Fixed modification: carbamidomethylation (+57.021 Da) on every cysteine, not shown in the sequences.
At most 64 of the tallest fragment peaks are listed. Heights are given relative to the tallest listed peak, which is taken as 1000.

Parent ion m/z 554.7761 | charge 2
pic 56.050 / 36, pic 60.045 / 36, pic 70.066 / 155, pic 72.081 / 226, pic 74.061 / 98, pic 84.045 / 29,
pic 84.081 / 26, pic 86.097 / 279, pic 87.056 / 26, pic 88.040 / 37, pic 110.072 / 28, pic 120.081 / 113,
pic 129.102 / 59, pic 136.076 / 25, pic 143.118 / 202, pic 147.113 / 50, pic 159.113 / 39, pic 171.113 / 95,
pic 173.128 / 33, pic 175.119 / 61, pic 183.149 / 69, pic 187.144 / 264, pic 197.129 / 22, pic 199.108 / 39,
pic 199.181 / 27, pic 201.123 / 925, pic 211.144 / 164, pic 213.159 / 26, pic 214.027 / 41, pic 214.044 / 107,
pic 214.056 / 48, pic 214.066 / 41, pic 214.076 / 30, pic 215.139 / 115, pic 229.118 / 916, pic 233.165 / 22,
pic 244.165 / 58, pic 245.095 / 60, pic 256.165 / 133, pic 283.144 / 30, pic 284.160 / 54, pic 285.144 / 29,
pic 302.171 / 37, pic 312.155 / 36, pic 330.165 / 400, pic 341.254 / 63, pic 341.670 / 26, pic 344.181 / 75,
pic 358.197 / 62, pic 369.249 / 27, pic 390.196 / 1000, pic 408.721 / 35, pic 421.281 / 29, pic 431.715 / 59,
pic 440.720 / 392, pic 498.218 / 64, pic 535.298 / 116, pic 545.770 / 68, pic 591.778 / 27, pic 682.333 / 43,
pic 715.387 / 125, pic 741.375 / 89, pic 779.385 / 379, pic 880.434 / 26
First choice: DITPM(ox)GGFVR, 0.99
Formula: C48H77N13O15S
Cleavages seen: 5 of 9
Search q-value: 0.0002
Protein match: Large subunit ribosomal protein L3 (CNAG_01884, J9VXE8)
Organism: Cryptococcus neoformans
Order taken from the database: D1-I2, G6-V9
Explained peaks: 390.196: y7^2, 201.123: a2, 229.118: b2, 330.165: b3, 440.720: y8^2, 779.385: y7, 86.097: imm. L/I, 187.144: internal-IT-28, 72.081: imm. V, 70.066: imm. P, 715.387: y7-64, 535.298: y5, 215.139: internal-IT, 120.081: imm. F, 74.061: imm. T, 171.113: internal-TP-28, 545.770: prec-18^2, 358.197: y7-64^2, 175.119: y1, 245.095: internal-PM(ox), 431.715: y8-18^2, 682.333: y6, 199.108: internal-TP, 302.171: a3, 88.040: a1, 312.155: b3-18, 408.721: y8-64^2, 341.670: y6^2, 880.434: y8, 197.129: internal-IT-18

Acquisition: The biological material was derived from Cryptococcus neoformans VNI. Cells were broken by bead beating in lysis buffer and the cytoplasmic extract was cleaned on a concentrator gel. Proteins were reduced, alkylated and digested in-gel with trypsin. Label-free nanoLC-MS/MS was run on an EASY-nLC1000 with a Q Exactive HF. Experimental condition: strain: clinical isolate 2807 (VNI); material: cytoplasmic protein extract of yeast cells; medium: minimal medium. Peptides were generated by digestion with trypsin. Source instrument: Q Exactive HF.